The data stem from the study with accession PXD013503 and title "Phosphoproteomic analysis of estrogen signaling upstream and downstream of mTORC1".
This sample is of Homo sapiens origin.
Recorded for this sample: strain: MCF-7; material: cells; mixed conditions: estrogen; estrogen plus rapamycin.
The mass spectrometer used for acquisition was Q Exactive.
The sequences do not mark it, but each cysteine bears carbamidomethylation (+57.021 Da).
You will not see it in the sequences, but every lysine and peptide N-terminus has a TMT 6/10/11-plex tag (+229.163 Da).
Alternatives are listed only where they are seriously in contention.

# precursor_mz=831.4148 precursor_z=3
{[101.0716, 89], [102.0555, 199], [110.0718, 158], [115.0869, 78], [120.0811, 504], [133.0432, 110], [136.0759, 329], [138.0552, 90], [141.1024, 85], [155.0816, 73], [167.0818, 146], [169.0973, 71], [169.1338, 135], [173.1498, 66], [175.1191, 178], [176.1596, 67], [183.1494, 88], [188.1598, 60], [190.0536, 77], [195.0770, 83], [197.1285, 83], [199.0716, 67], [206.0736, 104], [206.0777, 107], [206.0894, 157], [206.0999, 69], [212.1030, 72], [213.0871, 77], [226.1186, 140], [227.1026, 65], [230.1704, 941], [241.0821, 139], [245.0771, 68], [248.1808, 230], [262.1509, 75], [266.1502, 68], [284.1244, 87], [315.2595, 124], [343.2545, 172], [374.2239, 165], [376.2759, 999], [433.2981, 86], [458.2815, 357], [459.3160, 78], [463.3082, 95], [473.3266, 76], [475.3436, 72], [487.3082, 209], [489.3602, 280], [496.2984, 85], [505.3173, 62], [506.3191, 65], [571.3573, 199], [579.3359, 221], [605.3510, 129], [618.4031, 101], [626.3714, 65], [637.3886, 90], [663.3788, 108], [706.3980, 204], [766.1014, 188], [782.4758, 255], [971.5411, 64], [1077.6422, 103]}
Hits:
* IDFTPVS[+79.9663]PAPS[+79.9663]PTRGFGK (probable, 90%)
* IDFTPVS[+79.9663]PAPSPT[+79.9663]RGFGK (unlikely, 5%)
The doubt is over which residue is modified.
Molecular formula: C102[13C]8H174N24[15N]2O35P2
Precursor mass error: -3.7 ppm
Bond coverage: 8 of 17
Protein match: PABIR family member 2 (PABIR2, Q7Z309)
Protein positions: 109-126
Taxon: Homo sapiens
Annotation (first sequence):
| m/z | ion |
|---|---|
| 376.2759 | y1 +K |
| 433.2981 | y2 +G |
| 637.3886 | y4 +GF |
| 496.2984 | y7^2 +PTR |
| 343.2545 | b1 +I |
| 458.2815 | b2 +D |
| 605.3510 | b3 +F |
| 706.3980 | b4 +T |
| 579.3359 | y9-H3PO4^2 |
| 663.3788 | y11-H3PO4^2 |
| 971.5411 | b7-H3PO4 |
| 315.2595 | a1 |
| 266.1502 | internal-PAP |
| 120.0811 | immonium F |
| 230.1704 | cleaved tag |